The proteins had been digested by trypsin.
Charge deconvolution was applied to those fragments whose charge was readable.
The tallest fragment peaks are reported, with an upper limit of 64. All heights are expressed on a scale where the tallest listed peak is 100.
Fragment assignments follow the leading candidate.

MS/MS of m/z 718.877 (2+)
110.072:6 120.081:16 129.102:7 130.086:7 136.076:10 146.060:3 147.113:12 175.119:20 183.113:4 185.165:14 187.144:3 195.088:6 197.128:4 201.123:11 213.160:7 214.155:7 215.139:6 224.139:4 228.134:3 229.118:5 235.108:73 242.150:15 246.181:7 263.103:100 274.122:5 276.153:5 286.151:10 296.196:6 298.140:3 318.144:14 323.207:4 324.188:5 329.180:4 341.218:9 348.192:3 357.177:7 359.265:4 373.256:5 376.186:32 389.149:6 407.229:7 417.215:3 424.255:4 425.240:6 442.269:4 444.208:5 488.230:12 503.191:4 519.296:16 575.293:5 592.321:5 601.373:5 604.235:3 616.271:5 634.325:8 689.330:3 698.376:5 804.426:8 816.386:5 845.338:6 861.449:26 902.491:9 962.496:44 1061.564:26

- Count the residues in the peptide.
  Length: 13 residues.

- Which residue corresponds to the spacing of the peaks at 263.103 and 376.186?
  Taking the difference yields 113.083, in agreement with leucine or isoleucine (L/I), residue mass 113.084.

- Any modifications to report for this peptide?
  Yes, it carries carbamidomethylation on C10.

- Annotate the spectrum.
  y1 = 147.113; y2 = 246.181; y3 = 359.265; y4 = 519.296; y5 = 634.325; y7 = 804.426; y8 = 861.449; y9 = 962.496; y10 = 1061.564; b2 = 263.103; b3 = 376.186; y1-H2O = 129.102; y1-NH3 = 130.086; a2 = 235.108; a3 = 348.192; internal VT-H2O = 183.113; internal IV-CO = 185.165; internal VT = 201.123; internal IV = 213.160; internal GGL = 228.134; internal LD = 229.118; internal C(+57.02)L = 274.122; internal TGGL = 329.180; internal LDC(+57.02) = 389.149; immonium F = 120.081

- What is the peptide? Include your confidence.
  DFIVTGGLDC(+57.02)LVK, near certain

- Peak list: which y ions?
  y1, y2, y3, y4, y5, y7, y8, y9 and y10.